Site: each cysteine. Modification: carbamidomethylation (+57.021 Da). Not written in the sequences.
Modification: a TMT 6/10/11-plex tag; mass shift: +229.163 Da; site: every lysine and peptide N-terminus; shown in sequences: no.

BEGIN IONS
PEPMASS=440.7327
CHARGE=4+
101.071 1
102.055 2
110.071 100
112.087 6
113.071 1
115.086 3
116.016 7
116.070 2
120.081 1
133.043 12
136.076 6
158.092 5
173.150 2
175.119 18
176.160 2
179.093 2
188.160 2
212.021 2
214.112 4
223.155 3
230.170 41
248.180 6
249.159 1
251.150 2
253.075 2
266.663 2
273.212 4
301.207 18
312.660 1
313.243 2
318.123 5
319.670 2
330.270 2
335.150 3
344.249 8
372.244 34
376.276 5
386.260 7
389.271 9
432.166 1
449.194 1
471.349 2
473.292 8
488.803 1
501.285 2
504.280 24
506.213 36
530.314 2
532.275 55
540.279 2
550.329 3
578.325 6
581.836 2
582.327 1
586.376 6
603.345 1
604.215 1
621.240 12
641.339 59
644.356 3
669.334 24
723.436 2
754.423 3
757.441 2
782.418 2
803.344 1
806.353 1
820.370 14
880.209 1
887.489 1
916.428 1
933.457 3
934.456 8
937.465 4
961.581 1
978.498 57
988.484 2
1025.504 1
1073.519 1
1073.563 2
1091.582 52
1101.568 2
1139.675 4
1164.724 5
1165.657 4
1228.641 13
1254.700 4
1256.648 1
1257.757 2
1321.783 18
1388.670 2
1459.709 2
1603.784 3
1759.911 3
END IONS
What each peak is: y1 +R = 175.119, y2 +C = 335.150, y3 +N = 449.194, y4 +G = 506.213, y5 +D = 621.240, y6 +K = 978.498, y7 +L = 1091.582, y8 +H = 1228.641, y9 +C = 1388.670, y10 +A = 1459.709, b1 +A = 301.207, b2 +A = 372.244, b3 +C = 532.275, b4 +H = 669.334, b5 +L = 782.418, b6 +K = 1139.675, b7 +D = 1254.700, y1-17 = 158.092, y2-17 = 318.123, y3-17 = 432.166, y5-17 = 604.215, y7-18 = 1073.563, a1 = 273.212, a2 = 344.249, a3 = 504.280, a4 = 641.339, a5 = 754.423, prec = 1759.911, int. HL-28 = 223.155, int. HL = 251.150, int. LK = 471.349, int. KD = 473.292, int. KDG = 530.314, int. LKD = 586.376, int. KDGN = 644.356, int. HLKD = 723.436, imm(H) = 110.071, imm(R-17) = 112.087, imm(C(cam)) = 133.043, cleaved tag = 230.170
Best hit: AACHLKDGNCR
Match confidence: 0.99
Lower-ranked matches: n/a
Theoretical neutral mass: 1758.9023 Da
Share of listed intensity explained: 79%
Cleavages seen: 10 of 10
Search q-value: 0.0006
From protein: Mitochondrial import receptor subunit TOM34 (TOMM34, Q15785)
Protein's organism: Homo sapiens
Measured neutral mass: 1758.902 Da

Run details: The sample comes from Homo sapiens. Sample details: material: esophageal biopsy; multiplexed: Barrett's esophagus, paired adjacent normal and non-Barrett's control biopsies. The digestion used trypsin. Mass spectrometer: Q Exactive HF-X. Fragment peaks have been charge-reduced to 1+ wherever their charge could be determined.